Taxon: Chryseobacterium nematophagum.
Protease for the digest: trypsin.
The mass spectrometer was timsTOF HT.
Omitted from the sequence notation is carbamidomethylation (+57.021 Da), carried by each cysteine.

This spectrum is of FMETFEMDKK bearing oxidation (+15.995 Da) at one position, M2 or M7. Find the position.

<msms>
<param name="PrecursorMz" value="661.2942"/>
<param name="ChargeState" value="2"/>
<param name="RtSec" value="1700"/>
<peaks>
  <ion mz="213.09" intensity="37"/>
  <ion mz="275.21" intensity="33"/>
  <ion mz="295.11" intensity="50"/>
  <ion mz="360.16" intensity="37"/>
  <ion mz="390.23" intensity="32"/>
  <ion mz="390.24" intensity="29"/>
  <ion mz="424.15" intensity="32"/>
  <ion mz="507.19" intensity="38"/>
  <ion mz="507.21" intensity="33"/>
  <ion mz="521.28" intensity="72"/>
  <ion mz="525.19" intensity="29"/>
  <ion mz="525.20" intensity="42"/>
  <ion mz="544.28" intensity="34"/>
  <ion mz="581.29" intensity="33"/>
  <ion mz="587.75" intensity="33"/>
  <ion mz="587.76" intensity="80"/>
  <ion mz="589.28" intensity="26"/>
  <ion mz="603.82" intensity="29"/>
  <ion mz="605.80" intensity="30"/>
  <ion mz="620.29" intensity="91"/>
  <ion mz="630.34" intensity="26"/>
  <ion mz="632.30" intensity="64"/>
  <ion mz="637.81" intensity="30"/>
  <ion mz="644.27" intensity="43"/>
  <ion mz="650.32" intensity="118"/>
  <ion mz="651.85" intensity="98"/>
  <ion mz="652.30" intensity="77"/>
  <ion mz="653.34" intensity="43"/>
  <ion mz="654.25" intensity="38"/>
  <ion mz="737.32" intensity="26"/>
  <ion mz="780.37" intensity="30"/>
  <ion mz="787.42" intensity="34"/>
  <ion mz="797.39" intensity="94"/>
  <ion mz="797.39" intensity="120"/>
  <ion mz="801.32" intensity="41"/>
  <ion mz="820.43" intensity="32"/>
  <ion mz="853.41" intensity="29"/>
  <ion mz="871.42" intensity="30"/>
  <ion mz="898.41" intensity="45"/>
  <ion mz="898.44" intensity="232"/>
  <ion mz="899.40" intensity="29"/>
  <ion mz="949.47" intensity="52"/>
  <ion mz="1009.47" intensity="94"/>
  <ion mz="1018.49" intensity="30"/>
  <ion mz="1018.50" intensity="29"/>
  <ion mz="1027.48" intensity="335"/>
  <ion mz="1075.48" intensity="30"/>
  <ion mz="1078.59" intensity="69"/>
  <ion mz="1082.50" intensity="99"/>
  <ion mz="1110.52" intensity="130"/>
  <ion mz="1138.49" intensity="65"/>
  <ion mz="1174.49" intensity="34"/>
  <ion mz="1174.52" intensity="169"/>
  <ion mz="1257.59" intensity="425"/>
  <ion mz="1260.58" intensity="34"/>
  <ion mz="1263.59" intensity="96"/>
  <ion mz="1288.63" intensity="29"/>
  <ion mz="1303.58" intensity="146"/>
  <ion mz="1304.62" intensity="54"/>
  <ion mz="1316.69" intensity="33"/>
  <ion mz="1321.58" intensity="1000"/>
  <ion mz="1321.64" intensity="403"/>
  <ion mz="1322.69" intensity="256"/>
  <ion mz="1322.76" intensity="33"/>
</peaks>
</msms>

The assignment to M2 agrees with y5 at 650.32, y7 at 898.44 and y8 at 1027.48, while the assignment to M7 does not. M2 carries the modification: FM(+15.99)ETFEMDKK.

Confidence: 0.99
Peak assignments: 275.21 (y2), 390.23 (y3), 521.28 (y4), 650.32 (y5), 797.39 (y6), 898.44 (y7), 1027.48 (y8), 1174.52 (y9), 587.76 (y9++), 295.11 (b2), 424.15 (b3), 525.20 (b4), 801.32 (b6), 780.37 (y6-NH3), 1009.47 (y8-H2O), 1110.52 (y9-CH4SO), 360.16 (b3-CH4SO), 507.19 (b4-H2O), 737.32 (b6-CH4SO), 652.30 (p-H2O++), 1321.58 (p), 507.21 (int. ETFE)